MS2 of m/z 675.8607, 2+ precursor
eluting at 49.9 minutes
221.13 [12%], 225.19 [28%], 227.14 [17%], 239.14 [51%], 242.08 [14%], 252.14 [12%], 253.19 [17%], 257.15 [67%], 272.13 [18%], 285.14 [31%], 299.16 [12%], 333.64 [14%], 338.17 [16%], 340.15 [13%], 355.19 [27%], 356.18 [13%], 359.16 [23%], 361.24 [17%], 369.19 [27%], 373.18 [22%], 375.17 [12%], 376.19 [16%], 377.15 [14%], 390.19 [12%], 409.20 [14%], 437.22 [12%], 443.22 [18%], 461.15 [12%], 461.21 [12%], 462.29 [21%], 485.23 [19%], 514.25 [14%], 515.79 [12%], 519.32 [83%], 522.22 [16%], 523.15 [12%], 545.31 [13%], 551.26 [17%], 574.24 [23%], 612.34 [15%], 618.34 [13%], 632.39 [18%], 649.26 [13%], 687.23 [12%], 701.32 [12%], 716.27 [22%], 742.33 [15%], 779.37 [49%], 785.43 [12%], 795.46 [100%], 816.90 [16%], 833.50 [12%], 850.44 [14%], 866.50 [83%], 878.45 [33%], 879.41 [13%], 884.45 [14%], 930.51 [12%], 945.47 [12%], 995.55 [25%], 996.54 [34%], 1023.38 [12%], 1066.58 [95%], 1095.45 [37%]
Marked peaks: [(361.24, "y3"), (462.29, "y4"), (519.32, "y5"), (632.39, "y6"), (795.46, "y7"), (866.50, "y8"), (995.55, "y9"), (1066.58, "y10"), (285.14, "b2"), (356.18, "b3"), (485.23, "b4"), (338.17, "b3-H2O"), (701.32, "b6-H2O"), (257.15, "a2"), (272.13, "internal AEA")]
Candidates, best first:
1. [Acetyl]-EIAEAYLGTTIK, probability 85%
2. other, probability 15%
Elemental formula: C61H99N13O21 | Precursor mass error: -0.7 ppm | Matched intensity: 41% | Cleavages seen: 8 of 11 | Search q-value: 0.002 | Taxon: Arabidopsis thaliana

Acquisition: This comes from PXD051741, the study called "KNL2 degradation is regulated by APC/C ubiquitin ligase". Organism(s): Arabidopsis thaliana. The study asks how the kinetochore protein KNL2 is degraded in Arabidopsis and tests the role of the APC/C ubiquitin ligase. Tagged KNL2 was affinity-purified from Arabidopsis suspension cells, and the co-purified proteins were identified by gel-based LC-MS/MS to find interaction partners, including ubiquitin-pathway proteins. The sample: extract: IgG bead affinity purification, in-gel tryptic digest. The digestion used trypsin. Instrument | maXis.